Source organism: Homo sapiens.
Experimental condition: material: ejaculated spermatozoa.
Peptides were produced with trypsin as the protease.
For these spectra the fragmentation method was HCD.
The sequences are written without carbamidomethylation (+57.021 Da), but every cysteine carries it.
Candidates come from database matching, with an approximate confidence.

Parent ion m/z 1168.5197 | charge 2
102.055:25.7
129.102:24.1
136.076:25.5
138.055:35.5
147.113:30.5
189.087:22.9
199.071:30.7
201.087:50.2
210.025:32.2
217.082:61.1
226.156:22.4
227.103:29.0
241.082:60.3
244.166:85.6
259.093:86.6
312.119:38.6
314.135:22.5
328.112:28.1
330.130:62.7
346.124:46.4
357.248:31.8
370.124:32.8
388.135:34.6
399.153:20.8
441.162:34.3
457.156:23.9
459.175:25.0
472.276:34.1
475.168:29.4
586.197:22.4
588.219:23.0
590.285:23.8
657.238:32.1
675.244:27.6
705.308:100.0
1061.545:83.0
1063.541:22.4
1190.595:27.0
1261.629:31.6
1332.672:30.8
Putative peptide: SEEEEAEEAAAEPESYLDLPK, probability 99%
Modified residues: none | Precursor mass error: +0.9 ppm | Matched intensity: 89% | Source protein: Dynein regulatory complex protein 1 (DRC1, Q96MC2) | Measured neutral mass: 2335.025 Da | Order not fixed by the main ion series: S1-E2, E5-A6, E7-A9, P13-L17
Peak annotations: 147.113 (y1); 244.166 (y2); 357.248 (y3); 472.276 (y4); 1061.545 (y9); 1190.595 (y10); 1261.629 (y11); 1332.672 (y12); 217.082 (b2); 346.124 (b3); 475.168 (b4); 675.244 (b6); 129.102 (y1-H2O); 226.156 (y2-H2O); 199.071 (b2-H2O); 328.112 (b3-H2O); 457.156 (b4-H2O); 586.197 (b5-H2O); 657.238 (b6-H2O); 189.087 (a2); 201.087 (internal-EA); 227.103 (internal-EP); 241.082 (internal-EE-H2O); 259.093 (internal-EE); 312.119 (internal-EEA-H2O); 314.135 (internal-PES); 330.130 (internal-EEA); 370.124 (internal-EEE-H2O); 388.135 (internal-EEE); 459.175 (internal-EEEA); 590.285 (internal-PESYL); 705.308 (internal-PESYLD); 102.055 (immonium E); 136.076 (immonium Y)